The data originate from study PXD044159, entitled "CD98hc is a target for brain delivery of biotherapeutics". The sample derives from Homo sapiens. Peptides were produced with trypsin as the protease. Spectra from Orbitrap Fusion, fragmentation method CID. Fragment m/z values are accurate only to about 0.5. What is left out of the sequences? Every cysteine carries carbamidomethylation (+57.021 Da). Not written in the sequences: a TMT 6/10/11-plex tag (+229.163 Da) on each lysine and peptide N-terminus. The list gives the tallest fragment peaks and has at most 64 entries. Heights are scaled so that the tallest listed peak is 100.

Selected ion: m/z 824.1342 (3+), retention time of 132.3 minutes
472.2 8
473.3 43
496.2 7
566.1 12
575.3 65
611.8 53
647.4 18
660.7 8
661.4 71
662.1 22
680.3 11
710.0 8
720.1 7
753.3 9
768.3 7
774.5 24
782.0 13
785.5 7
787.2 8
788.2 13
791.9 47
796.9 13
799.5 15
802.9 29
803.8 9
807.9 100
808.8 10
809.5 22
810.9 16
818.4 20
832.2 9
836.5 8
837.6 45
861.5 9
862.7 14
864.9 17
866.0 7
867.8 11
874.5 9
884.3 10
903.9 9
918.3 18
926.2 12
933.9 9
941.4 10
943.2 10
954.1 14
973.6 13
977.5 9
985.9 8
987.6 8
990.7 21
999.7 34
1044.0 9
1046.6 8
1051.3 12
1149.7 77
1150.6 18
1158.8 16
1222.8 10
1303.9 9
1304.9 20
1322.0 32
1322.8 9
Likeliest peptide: RTLLFTFNVPGSGNTYPK (probable)
Mods: only the fixed ones; Precursor mass error: +0.9 ppm; Matched intensity: 43%; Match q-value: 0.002; Protein match: PAT complex subunit CCDC47 (CCDC47, Q96A33); Observed mass: 2469.381 Da; Order not shown by the fragments: R1-N8, G11-S12, P17-K18
Assigned peaks:
472.2 8 ?
473.3 43 y2
496.2 7 ?
566.1 12 ?
575.3 65 y9(2+)
611.8 53 b8(2+)
647.4 18 ?
660.7 8 ?
661.4 71 b9(2+)
662.1 22 ?
680.3 11 ?
710.0 8 b10(2+)
720.1 7 ?
753.3 9 ?
768.3 7 ?
774.5 24 ?
782.0 13 b12(2+)
785.5 7 ?
787.2 8 ?
788.2 13 ?
791.9 47 ?
796.9 13 ?
799.5 15 ?
802.9 29 ?
803.8 9 ?
807.9 100 ?
808.8 10 ?
809.5 22 ?
810.9 16 b13(2+)
818.4 20 parent-18(3+)
832.2 9 ?
836.5 8 ?
837.6 45 ?
861.5 9 ?
862.7 14 ?
864.9 17 ?
866.0 7 ?
867.8 11 b14(2+)
874.5 9 ?
884.3 10 ?
903.9 9 ?
918.3 18 b15(2+)
926.2 12 ?
933.9 9 ?
941.4 10 ?
943.2 10 ?
954.1 14 ?
973.6 13 ?
977.5 9 ?
985.9 8 ?
987.6 8 ?
990.7 21 b16-18(2+)
999.7 34 b16(2+)
1044.0 9 ?
1046.6 8 ?
1051.3 12 ?
1149.7 77 y9
1150.6 18 y9 13C
1158.8 16 ?
1222.8 10 b8
1303.9 9 b9-18
1304.9 20 ?
1322.0 32 b9
1322.8 9 b9 13C